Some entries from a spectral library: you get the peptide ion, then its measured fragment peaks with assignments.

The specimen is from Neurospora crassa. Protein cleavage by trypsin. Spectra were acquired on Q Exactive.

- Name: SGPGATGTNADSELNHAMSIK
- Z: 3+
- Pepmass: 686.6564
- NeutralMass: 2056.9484
M/Z,I,ion
110.072,43,imm H
115.087,17,
117.066,11,a2
127.087,44,int. GP-CO
129.103,76,y1-H2O
130.087,61,y1-NH3
131.082,12,int. TG-CO
136.076,27,
141.066,14,int. TG-H2O
145.061,13,b2
147.113,84,y1
155.082,100,int. GP
158.093,11,int. NA-CO
159.077,22,int. TG
172.108,45,
173.128,17,int. SI-CO
175.119,12,
185.165,34,
186.088,15,int. NA
201.124,23,int. SI
212.103,32,int. GPG
214.119,11,a3
216.098,20,int. TN
224.103,31,b3-H2O
226.119,53,int. PGA
242.114,21,b3
254.113,15,
255.109,13,int. GTN-H2O
255.145,20,
260.198,19,y2
269.125,14,
273.119,12,int. GTN
281.125,46,b4-H2O
299.134,22,b4
309.154,19,
316.152,12,
323.143,11,
325.151,23,
327.164,13,int. PGAT
342.177,11,a5
347.229,41,y3
352.161,31,b5-H2O
370.173,25,b5
435.200,15,
453.208,14,b6-H2O
454.189,11,int. NHAM
478.270,42,y4
549.310,47,y5
565.282,15,y10++
581.273,11,
636.290,12,
652.302,16,
658.315,13,y12++
755.475,13,
767.330,16,
783.354,14,
800.411,46,y7
818.856,11,
913.492,39,y8
1042.521,15,y9
1129.571,36,y10
1163.552,19,
1244.592,34,y11
1315.618,14,y12
$$$$
P(correct): 99%

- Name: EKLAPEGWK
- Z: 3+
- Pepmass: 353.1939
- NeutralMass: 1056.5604
M/Z,I,ion
102.055,11,a1
104.054,10,
112.087,2,
115.087,3,
116.071,2,
120.081,20,
129.103,26,y1-H2O
130.087,17,y1-NH3
132.081,2,
143.118,100,
147.113,20,y1
155.118,2,
157.134,3,
158.093,7,
159.092,16,imm W
171.113,15,
171.149,6,
174.070,5,
175.119,40,
183.113,7,
187.087,2,
199.108,5,
201.124,8,
203.121,2,
216.114,6,
219.150,6,
222.123,5,
224.176,2,
227.103,2,
228.134,2,
229.118,3,
240.135,11,b2-H2O
244.108,2,
252.172,2,
258.145,6,b2
266.150,4,
284.124,4,int. PEG
289.134,15,
306.159,11,
308.657,3,y5++
311.172,10,
313.224,2,int. KLA
325.225,2,
329.183,2,
333.192,5,y2
335.209,12,
337.186,2,
341.218,3,
379.236,2,
388.199,2,
390.214,12,y3
396.260,6,
405.228,25,
424.255,13,b4-H2O
442.266,2,b4
460.252,13,
501.245,13,y4-H2O
508.289,8,
516.262,10,
517.251,3,
519.256,7,y4
534.271,53,
536.268,6,
580.288,2,
$$$$
P(correct): 95%

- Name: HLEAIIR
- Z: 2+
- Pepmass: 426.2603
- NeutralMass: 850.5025
M/Z,I,ion
101.071,5,
102.056,3,imm E
110.072,100,imm H
112.087,2,imm R-NH3
115.087,4,
116.071,4,
120.081,22,
129.066,2,
129.103,14,
130.086,3,
136.076,17,
138.067,5,
141.102,1,
143.118,2,
147.077,1,
147.113,5,
156.113,3,
157.134,5,int. AI-CO
158.093,7,y1-NH3
159.092,1,
166.061,1,
169.097,1,
173.128,9,
175.119,27,y1
178.134,10,
185.129,5,int. AI
187.145,3,
201.123,4,
206.129,4,
215.140,5,int. LE-CO
223.156,36,a2
227.103,2,
233.141,1,b2-H2O
234.145,2,
240.134,1,
243.134,10,int. LE
251.151,21,b2
258.182,3,
268.166,1,
271.176,7,y2-NH3
283.145,4,
288.204,6,y2
314.171,5,int. LEA
342.215,5,
356.218,3,
359.240,3,
362.184,6,b3-H2O
444.281,1,
455.296,1,y4-NH3
472.262,1,
472.324,17,y4
501.303,3,
541.331,4,
564.311,1,b5
583.356,5,y5-H2O
584.349,2,
600.383,1,
601.271,1,
601.368,34,y5
603.362,1,
609.342,3,
706.399,3,
713.466,1,
714.451,29,y6
$$$$
P(correct): 95%